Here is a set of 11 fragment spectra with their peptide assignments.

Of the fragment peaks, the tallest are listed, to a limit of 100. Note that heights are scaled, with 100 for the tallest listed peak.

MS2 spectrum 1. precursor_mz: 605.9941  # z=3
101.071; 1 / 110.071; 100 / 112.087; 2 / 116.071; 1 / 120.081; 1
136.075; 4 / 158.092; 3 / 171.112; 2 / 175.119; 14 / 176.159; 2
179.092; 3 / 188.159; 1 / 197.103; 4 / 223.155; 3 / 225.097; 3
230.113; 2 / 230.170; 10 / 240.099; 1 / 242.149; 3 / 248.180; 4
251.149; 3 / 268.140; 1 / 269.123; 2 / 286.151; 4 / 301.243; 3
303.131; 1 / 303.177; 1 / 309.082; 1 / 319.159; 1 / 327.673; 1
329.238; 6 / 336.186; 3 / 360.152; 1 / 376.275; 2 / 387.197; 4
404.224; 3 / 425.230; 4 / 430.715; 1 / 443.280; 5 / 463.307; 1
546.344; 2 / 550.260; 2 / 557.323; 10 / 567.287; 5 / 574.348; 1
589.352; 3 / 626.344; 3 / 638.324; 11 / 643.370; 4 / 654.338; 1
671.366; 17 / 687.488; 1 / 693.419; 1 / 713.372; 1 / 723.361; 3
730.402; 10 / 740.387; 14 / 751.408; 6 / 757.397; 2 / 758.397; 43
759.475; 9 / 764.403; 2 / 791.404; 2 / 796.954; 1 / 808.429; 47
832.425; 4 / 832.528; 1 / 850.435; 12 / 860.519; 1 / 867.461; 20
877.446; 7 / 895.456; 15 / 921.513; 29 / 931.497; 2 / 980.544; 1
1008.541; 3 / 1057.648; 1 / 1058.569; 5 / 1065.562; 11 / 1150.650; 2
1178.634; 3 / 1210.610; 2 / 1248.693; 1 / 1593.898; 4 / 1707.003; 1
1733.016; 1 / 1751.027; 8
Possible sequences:
- (tmt)-VNNNSHLGLAYTQR - near certain, 99%
PTMs: a TMT 6/10/11-plex tag on the N-terminus; Formula: C75[13C]4H127N24[15N]O24; Organism: Nematostella vectensis
Fragment annotation: {"imm(Q)": 101.071, "imm(H)": 110.071, "imm(R-NH3)": 112.087, "imm(Y)": 136.075, "y1-NH3": 158.092, "LG internal": 171.112, "y1": 175.119, "SH-CO internal": 197.103, "HL-CO internal": 223.155, "SH internal": 225.097, "TQ internal": 230.113, "intact tag": 230.170, "GLA internal": 242.149, "HL internal": 251.149, "y2-NH3": 286.151, "a1": 301.243, "y2": 303.177, "b1": 329.238, "y3-NH3": 387.197, "y3": 404.224, "b2": 443.280, "y4-NH3": 550.260, "b3": 557.323, "y4": 567.287, "y5": 638.324, "a4": 643.370, "b4-NH3": 654.338, "b4": 671.366, "a5": 730.402, "b5-H2O": 740.387, "y6": 751.408, "b12++": 757.397, "b5": 758.397, "y7-NH3": 791.404, "y7": 808.429, "a6": 867.461, "b6-H2O": 877.446, "b6": 895.456, "y8": 921.513, "a7": 980.544, "b7": 1008.541, "y9": 1058.569, "b8": 1065.562, "a9": 1150.650, "b9": 1178.634}

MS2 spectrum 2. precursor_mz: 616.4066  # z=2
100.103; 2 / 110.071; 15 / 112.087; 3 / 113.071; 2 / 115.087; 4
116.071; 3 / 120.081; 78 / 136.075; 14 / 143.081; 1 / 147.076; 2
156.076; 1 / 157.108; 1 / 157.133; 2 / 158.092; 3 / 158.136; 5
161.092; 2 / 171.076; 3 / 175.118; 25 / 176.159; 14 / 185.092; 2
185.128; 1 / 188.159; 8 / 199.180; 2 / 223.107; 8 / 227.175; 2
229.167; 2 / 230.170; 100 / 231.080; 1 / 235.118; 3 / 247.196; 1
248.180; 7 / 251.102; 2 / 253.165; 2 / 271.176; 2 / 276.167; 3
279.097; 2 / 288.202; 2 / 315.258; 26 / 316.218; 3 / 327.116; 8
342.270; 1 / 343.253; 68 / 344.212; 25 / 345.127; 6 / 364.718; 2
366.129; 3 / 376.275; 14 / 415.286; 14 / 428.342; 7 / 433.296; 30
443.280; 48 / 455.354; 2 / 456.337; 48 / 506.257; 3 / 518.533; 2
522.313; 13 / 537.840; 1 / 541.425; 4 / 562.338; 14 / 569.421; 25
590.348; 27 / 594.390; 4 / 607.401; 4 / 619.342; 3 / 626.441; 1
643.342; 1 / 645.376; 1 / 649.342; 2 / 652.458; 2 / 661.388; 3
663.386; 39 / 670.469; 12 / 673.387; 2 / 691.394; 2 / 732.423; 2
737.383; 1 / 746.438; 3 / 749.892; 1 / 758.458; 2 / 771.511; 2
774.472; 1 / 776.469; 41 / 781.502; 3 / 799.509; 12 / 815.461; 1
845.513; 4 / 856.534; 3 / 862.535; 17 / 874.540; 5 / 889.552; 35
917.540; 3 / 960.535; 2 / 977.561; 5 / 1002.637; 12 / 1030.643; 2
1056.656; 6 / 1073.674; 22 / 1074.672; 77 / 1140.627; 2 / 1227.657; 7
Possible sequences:
- (tmt)-LIITEGK(tmt) - near certain, 99%
PTMs: a TMT 6/10/11-plex tag on the N-terminus and a TMT 6/10/11-plex tag on K7; Formula: C51[13C]8H104N10[15N]2O15; Organism: Nematostella vectensis
Fragment annotation: {"intact tag": 230.170, "a1": 315.258, "b1": 343.253, "y1": 376.275, "y2-H2O": 415.286, "a2": 428.342, "y2": 433.296, "b2": 456.337, "a3": 541.425, "y3": 562.338, "b3": 569.421, "p-H2O++": 607.401, "y4-H2O": 645.376, "b4-H2O": 652.458, "y4": 663.386, "b4": 670.469, "y5-H2O": 758.458, "a5": 771.511, "y5": 776.469, "b5-H2O": 781.502, "b5": 799.509, "b6": 856.534, "y6": 889.552}

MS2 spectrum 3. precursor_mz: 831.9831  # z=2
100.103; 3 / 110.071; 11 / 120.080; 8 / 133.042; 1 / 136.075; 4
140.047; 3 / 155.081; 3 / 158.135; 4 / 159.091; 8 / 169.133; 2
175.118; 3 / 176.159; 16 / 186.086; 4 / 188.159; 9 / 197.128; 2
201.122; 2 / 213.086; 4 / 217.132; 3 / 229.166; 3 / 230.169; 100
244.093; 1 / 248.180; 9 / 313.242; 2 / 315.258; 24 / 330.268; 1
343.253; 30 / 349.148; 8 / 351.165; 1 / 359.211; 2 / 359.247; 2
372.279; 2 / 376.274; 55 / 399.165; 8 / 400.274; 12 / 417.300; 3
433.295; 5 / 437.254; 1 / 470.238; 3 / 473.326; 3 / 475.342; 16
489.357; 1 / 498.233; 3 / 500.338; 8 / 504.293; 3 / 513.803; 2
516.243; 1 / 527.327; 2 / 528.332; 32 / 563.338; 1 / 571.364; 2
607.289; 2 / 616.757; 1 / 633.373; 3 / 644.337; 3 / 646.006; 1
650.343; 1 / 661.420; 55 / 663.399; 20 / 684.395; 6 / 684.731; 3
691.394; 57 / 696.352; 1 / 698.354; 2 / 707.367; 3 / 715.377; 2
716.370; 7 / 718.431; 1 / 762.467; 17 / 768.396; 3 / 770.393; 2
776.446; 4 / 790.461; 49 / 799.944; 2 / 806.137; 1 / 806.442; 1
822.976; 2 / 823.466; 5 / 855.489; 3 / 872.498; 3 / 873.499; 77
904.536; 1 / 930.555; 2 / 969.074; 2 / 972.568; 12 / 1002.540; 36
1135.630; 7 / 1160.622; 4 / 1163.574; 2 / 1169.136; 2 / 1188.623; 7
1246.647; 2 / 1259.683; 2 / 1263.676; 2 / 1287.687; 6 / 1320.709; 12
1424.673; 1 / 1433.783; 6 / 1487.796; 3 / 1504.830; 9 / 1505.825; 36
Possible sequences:
- (tmt)-IGQYVPDWVK(tmt) - near certain, 99%
PTMs: a TMT 6/10/11-plex tag on the N-terminus and a TMT 6/10/11-plex tag on K10; Formula: C74[13C]8H125N15[15N]2O19; Organism: Nematostella vectensis
Fragment annotation: {"imm(Y)": 136.075, "imm(W)": 159.091, "VP-CO internal": 169.133, "GQ internal": 186.086, "VP internal": 197.128, "PD internal": 213.086, "intact tag": 230.169, "a1": 315.258, "b1": 343.253, "GQY internal": 349.148, "y1-NH3": 359.247, "a2": 372.279, "y1": 376.274, "PDW internal": 399.165, "b2": 400.274, "y5++": 437.254, "y2": 475.342, "VPDW internal": 498.233, "a3": 500.338, "b3": 528.332, "y3": 661.420, "a4": 663.399, "b4": 691.394, "a5": 762.467, "y4": 776.446, "b5": 790.461, "p-H2O++": 822.976, "p-NH3++": 823.466, "y5-H2O": 855.489, "y5": 873.499, "y6": 972.568, "b7": 1002.540, "y7": 1135.630, "a8": 1160.622, "b8": 1188.623, "y8": 1263.676, "b9": 1287.687, "y9": 1320.709}

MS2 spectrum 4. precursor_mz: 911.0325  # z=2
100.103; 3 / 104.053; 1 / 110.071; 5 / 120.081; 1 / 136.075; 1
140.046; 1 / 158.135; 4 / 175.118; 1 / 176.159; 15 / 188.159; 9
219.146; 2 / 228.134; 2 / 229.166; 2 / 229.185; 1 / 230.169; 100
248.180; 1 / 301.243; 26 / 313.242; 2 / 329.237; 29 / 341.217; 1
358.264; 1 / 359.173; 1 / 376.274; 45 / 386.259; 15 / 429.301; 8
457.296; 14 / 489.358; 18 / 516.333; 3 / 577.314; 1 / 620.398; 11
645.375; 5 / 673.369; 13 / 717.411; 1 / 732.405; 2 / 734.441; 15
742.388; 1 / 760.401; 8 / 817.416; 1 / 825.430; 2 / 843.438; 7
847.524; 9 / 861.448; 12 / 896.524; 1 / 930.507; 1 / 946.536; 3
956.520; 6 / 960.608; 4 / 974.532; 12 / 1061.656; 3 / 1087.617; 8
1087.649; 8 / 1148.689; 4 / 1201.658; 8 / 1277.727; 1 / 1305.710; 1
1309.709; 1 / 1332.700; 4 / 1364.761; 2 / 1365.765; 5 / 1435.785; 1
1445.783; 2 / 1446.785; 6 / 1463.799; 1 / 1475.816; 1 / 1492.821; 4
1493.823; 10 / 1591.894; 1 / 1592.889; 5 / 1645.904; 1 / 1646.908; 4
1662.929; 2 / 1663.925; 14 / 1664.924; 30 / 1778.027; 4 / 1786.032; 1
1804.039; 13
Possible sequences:
- (tmt)-VGASESTLLNMLK(tmt) - near certain, 99%
PTMs: a TMT 6/10/11-plex tag on the N-terminus and a TMT 6/10/11-plex tag on K13; Formula: C74[13C]8H143N17[15N]2O24S; Organism: Nematostella vectensis
Fragment annotation: {"imm(M)": 104.053, "LN internal": 228.134, "intact tag": 230.169, "a1": 301.243, "b1": 329.237, "LLN internal": 341.217, "a2": 358.264, "LNM internal": 359.173, "y1": 376.274, "b2": 386.259, "a3": 429.301, "b3": 457.296, "y2": 489.358, "y3": 620.398, "a5": 645.375, "b5": 673.369, "y4-NH3": 717.411, "a6": 732.405, "y4": 734.441, "b6-H2O": 742.388, "b6": 760.401, "b7-H2O": 843.438, "y5": 847.524, "b7": 861.448, "a8": 946.536, "b8-H2O": 956.520, "y6": 960.608, "b8": 974.532, "y7": 1061.656, "b9": 1087.617, "y8": 1148.689, "b10": 1201.658, "y9": 1277.727, "b11": 1332.700, "y10": 1364.761, "y11": 1435.785, "b12": 1445.783, "y12": 1492.821}

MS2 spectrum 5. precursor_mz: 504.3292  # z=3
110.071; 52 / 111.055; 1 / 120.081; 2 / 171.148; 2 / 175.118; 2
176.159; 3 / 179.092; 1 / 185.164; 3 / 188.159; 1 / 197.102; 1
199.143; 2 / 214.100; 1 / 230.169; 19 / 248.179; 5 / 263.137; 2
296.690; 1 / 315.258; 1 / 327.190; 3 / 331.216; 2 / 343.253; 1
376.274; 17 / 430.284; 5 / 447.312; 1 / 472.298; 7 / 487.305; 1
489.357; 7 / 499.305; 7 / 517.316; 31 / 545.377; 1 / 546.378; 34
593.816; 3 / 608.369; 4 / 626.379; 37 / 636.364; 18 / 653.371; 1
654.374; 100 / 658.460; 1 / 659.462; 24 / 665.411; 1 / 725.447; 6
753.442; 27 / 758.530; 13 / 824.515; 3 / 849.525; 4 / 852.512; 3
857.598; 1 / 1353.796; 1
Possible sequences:
- (tmt)-TVSHVVIGLK(tmt) - near certain, 99%
PTMs: a TMT 6/10/11-plex tag on the N-terminus and a TMT 6/10/11-plex tag on K10; Formula: C64[13C]8H125N15[15N]2O17; Organism: Nematostella vectensis
Fragment annotation: {"imm(H)": 110.071, "VV-CO internal": 171.148, "VV internal": 199.143, "intact tag": 230.169, "b1": 331.216, "y1": 376.274, "b2": 430.284, "y2": 489.357, "b3-H2O": 499.305, "b3": 517.316, "y3": 546.378, "a4": 626.379, "b4-H2O": 636.364, "b4": 654.374, "y4": 659.462, "a5": 725.447, "b5": 753.442, "y5": 758.530, "a6": 824.515, "b6": 852.512, "y6": 857.598}

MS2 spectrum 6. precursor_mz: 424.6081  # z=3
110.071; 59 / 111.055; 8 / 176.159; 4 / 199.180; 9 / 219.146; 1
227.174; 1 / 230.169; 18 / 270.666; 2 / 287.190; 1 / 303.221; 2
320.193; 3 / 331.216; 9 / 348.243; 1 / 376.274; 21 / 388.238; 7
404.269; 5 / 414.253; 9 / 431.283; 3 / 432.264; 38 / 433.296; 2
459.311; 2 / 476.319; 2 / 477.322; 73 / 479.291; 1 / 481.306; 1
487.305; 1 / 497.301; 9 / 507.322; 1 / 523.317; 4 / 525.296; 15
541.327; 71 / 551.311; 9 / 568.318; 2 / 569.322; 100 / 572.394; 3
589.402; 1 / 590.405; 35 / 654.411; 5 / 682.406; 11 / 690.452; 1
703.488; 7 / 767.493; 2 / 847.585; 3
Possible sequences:
- (tmt)-TTHLITK(tmt) - near certain, 99%
PTMs: a TMT 6/10/11-plex tag on the N-terminus and a TMT 6/10/11-plex tag on K7; Formula: C52[13C]8H104N12[15N]2O15
Fragment annotation: {"imm(H)": 110.071, "LI-CO internal": 199.180, "LI internal": 227.174, "intact tag": 230.169, "y3-NH3++": 287.190, "a1": 303.221, "b1": 331.216, "y1": 376.274, "a2": 404.269, "b2-H2O": 414.253, "b2": 432.264, "y2-H2O": 459.311, "y2": 477.322, "a3": 541.327, "b3-H2O": 551.311, "b3": 569.322, "y3-H2O": 572.394, "y3": 590.405, "a4": 654.411, "b4": 682.406, "y4": 703.488}

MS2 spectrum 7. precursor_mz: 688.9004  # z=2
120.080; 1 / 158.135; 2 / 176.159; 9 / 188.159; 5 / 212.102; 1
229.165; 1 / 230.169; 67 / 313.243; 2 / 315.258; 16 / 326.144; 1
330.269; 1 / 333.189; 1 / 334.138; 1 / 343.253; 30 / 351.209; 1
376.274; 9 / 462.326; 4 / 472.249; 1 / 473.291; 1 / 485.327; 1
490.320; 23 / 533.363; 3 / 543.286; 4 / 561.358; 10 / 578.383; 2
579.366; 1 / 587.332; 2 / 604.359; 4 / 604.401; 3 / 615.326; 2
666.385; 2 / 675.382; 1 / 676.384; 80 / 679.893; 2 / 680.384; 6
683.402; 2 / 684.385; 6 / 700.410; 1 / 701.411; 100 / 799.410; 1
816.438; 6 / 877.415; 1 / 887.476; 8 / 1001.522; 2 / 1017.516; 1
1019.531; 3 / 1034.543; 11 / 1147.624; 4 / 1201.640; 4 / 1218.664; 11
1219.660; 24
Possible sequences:
- (tmt)-LFADPNNK(tmt) - near certain, 99%
PTMs: a TMT 6/10/11-plex tag on the N-terminus and a TMT 6/10/11-plex tag on K8; Formula: C57[13C]8H103N13[15N]2O17; Organism: Nematostella vectensis
Fragment annotation: {"imm(F)": 120.080, "PN internal": 212.102, "intact tag": 230.169, "a1": 315.258, "PNN internal": 326.144, "FAD internal": 334.138, "b1": 343.253, "y4++": 351.209, "y1": 376.274, "a2": 462.326, "y2-NH3": 473.291, "b2": 490.320, "a3": 533.363, "b3": 561.358, "y3-NH3": 587.332, "y3": 604.359, "b4": 676.384, "p-H2O++": 679.893, "p-NH3++": 680.384, "y4-H2O": 683.402, "y4-NH3": 684.385, "y4": 701.411, "y5-NH3": 799.410, "y5": 816.438, "b6": 887.476, "b7": 1001.522, "y7-NH3": 1017.516, "y7": 1034.543}

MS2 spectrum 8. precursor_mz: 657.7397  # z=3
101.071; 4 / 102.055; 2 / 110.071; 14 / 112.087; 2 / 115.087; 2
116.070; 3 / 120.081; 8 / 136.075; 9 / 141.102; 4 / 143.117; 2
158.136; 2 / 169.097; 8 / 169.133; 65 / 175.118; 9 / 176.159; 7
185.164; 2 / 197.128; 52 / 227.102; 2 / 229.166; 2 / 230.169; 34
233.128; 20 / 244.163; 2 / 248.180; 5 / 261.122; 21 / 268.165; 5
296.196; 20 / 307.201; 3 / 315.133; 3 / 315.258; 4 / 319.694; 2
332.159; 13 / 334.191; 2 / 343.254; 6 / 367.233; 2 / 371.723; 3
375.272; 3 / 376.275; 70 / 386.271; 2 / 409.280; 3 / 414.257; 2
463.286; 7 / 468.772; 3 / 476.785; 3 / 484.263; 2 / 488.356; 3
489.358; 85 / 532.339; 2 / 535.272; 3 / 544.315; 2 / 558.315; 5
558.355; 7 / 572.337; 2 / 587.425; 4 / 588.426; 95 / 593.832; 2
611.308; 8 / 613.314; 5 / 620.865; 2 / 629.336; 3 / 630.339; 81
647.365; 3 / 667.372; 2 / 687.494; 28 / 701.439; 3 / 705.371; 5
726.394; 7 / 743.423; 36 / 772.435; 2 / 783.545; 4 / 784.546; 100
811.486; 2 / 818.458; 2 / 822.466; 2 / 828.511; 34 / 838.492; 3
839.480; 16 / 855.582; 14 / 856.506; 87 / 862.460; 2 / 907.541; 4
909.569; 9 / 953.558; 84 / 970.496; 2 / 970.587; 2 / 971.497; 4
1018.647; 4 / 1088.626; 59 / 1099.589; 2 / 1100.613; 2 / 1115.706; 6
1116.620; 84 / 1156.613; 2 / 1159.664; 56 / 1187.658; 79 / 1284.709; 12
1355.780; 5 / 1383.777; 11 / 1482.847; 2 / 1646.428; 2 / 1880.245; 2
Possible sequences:
- (tmt)-REDLLPYAPVVLK(tmt) - near certain, 99%
PTMs: a TMT 6/10/11-plex tag on the N-terminus and a TMT 6/10/11-plex tag on K13; Formula: C87[13C]8H157N19[15N]2O23; Organism: Nematostella vectensis
Fragment annotation: {"imm(E)": 102.055, "imm(R-NH3)": 112.087, "imm(Y)": 136.075, "AP-CO internal": 141.102, "AP internal": 169.097, "PV-CO internal": 169.133, "PV internal": 197.128, "intact tag": 230.169, "PY-CO internal": 233.128, "PY internal": 261.122, "APV internal": 268.165, "PVV internal": 296.196, "PYA internal": 332.159, "APVV internal": 367.233, "y1": 376.275, "b1": 386.271, "PVVL internal": 409.280, "b6-NH3++": 468.772, "y2": 489.358, "y8++": 558.355, "y3": 588.426, "b3-NH3": 613.314, "b3": 630.339, "y4": 687.494, "b4-NH3": 726.394, "b4": 743.423, "y5": 784.546, "a5": 828.511, "b5-H2O": 838.492, "b5-NH3": 839.480, "y6": 855.582, "b5": 856.506, "b6": 953.558, "y7": 1018.647, "a7": 1088.626, "b7-NH3": 1099.589, "y8": 1115.706, "b7": 1116.620, "a8": 1159.664, "b8": 1187.658, "b9": 1284.709, "a10": 1355.780, "b10": 1383.777, "b11": 1482.847}

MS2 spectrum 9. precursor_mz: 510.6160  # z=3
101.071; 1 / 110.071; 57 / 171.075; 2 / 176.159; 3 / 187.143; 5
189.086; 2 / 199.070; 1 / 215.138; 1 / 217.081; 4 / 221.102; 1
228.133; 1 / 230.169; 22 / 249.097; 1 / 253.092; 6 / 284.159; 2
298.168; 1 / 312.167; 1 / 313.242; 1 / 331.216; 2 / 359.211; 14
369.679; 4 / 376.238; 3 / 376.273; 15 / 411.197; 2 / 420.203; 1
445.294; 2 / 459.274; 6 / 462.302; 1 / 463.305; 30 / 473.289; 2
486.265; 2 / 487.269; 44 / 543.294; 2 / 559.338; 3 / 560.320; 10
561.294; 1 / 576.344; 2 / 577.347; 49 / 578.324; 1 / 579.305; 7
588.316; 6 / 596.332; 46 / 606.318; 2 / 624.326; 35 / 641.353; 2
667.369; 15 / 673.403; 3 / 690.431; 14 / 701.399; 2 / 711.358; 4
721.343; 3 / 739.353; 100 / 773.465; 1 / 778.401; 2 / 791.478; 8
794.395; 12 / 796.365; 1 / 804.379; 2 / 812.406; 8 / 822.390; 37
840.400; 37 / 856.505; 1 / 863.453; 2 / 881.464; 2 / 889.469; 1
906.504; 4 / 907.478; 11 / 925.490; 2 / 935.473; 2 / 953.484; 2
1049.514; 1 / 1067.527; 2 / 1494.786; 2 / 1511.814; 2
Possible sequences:
- (tmt)-EQHDTLNSK(tmt) - near certain, 99%
PTMs: a TMT 6/10/11-plex tag on the N-terminus and a TMT 6/10/11-plex tag on K9; Formula: C59[13C]8H110N16[15N]2O22; Organism: Nematostella vectensis
Fragment annotation: {"imm(Q)": 101.071, "imm(H)": 110.071, "TL-CO internal": 187.143, "DT-CO internal": 189.086, "DT-H2O internal": 199.070, "TL internal": 215.138, "DT internal": 217.081, "LN internal": 228.133, "intact tag": 230.169, "HD internal": 253.092, "a1": 331.216, "b1": 359.211, "y1": 376.273, "y2-H2O": 445.294, "a2": 459.274, "y2": 463.305, "b2": 487.269, "y3-H2O": 559.338, "y3-NH3": 560.320, "y3": 577.347, "a3": 596.332, "b3-H2O": 606.318, "b3": 624.326, "y4-NH3": 673.403, "y4": 690.431, "a4": 711.358, "b4-H2O": 721.343, "b4": 739.353, "y5-H2O": 773.465, "y5": 791.478, "a5": 812.406, "b5-H2O": 822.390, "b5": 840.400, "y6": 906.504, "a6": 925.490, "b6-H2O": 935.473, "b6": 953.484, "b7-H2O": 1049.514, "b7": 1067.527}

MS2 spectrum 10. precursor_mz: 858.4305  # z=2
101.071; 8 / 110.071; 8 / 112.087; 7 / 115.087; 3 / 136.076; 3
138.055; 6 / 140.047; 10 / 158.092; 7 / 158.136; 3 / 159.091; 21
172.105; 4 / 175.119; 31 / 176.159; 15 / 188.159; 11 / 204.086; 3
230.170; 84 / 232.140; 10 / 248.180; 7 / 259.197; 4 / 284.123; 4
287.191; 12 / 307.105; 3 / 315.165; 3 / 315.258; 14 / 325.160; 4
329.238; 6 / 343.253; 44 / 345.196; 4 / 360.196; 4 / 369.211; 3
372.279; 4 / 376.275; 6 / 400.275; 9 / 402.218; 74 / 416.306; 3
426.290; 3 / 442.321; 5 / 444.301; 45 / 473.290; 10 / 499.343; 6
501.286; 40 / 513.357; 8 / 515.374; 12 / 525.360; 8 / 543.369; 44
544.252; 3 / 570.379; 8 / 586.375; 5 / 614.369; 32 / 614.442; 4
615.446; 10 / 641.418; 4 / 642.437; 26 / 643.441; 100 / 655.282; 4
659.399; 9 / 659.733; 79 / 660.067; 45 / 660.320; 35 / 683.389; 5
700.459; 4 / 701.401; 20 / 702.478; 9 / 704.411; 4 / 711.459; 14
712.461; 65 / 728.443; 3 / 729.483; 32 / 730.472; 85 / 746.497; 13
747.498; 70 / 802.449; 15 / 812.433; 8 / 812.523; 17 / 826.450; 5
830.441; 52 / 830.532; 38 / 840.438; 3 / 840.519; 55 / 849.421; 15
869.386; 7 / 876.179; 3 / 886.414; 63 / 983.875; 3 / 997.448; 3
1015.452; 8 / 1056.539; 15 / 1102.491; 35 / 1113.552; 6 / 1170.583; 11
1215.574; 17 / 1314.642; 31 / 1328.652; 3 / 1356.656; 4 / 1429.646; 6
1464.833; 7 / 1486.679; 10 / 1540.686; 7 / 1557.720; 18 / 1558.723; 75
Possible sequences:
- (tmt)-GDVISEPEGGWQGR - near certain, 99%
PTMs: a TMT 6/10/11-plex tag on the N-terminus; Formula: C71[13C]4H115N20[15N]O25; Organism: Nematostella vectensis
Fragment annotation: {"imm(Q)": 101.071, "imm(R-NH3)": 112.087, "y1-NH3": 158.092, "imm(W)": 159.091, "y1": 175.119, "intact tag": 230.170, "y2": 232.140, "a1": 259.197, "PEG internal": 284.123, "b1": 287.191, "y3": 360.196, "b2": 402.218, "a3": 473.290, "b3": 501.286, "a4": 586.375, "b4": 614.369, "PEGGWQ internal": 655.282, "y6": 660.320, "b5-H2O": 683.389, "b5": 701.401, "a6": 802.449, "b6-H2O": 812.433, "b6": 830.441, "p-H2O++": 849.421, "y8-NH3": 869.386, "y8": 886.414, "y9-H2O": 997.448, "y9": 1015.452, "b8": 1056.539, "y10": 1102.491, "b9": 1113.552, "b10": 1170.583, "y11": 1215.574, "y12": 1314.642, "b11": 1356.656}

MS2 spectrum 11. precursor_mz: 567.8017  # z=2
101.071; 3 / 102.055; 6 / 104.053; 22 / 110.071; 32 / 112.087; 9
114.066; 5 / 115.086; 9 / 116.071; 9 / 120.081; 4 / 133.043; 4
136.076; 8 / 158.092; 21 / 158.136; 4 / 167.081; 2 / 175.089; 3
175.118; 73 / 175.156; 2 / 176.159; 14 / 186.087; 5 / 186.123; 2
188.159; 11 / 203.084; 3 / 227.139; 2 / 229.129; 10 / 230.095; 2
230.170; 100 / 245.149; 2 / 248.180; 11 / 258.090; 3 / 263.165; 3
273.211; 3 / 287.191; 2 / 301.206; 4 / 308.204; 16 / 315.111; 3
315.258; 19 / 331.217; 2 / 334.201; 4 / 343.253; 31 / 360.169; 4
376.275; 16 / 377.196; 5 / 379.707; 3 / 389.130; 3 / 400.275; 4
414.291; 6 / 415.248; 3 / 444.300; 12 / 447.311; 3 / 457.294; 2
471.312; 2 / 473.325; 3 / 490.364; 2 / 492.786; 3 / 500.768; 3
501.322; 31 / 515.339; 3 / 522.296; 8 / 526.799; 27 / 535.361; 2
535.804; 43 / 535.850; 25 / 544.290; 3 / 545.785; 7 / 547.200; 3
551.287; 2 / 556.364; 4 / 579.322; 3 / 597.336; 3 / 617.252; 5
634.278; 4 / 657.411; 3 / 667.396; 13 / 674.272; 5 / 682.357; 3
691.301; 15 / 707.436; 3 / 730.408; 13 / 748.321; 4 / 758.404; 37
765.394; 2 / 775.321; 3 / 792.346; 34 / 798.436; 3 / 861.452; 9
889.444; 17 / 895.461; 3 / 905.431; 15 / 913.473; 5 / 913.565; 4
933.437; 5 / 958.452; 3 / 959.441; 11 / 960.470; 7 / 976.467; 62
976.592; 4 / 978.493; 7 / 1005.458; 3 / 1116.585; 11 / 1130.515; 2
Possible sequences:
- (tmt)-LTGPC(cam)MAR - near certain, 99%
PTMs: a TMT 6/10/11-plex tag on the N-terminus and carbamidomethylation on C5; Formula: C44[13C]4H84N13[15N]O13S2
Fragment annotation: {"imm(M)": 104.053, "imm(R-NH3)": 112.087, "imm(C(cam))": 133.043, "y1-NH3": 158.092, "y1": 175.118, "y2-NH3": 229.129, "intact tag": 230.170, "GPC(cam) internal": 315.111, "a1": 315.258, "b1": 343.253, "y3-NH3": 360.169, "y3": 377.196, "PC(cam)M internal": 389.130, "b2": 444.300, "a3": 473.325, "b3": 501.322, "y5-NH3": 617.252, "y5": 634.278, "y6-NH3": 674.272, "y6": 691.301, "a5": 730.408, "b5": 758.404, "y7-NH3": 775.321, "y7": 792.346, "a6": 861.452, "b6": 889.444}

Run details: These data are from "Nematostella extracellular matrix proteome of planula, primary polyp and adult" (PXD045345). Sample from Nematostella vectensis. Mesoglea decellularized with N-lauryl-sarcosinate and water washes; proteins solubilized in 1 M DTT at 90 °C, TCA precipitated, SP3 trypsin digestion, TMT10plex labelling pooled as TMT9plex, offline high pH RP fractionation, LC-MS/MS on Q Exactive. The proteins underwent trypsin digestion. Spectrometer: Q Exactive.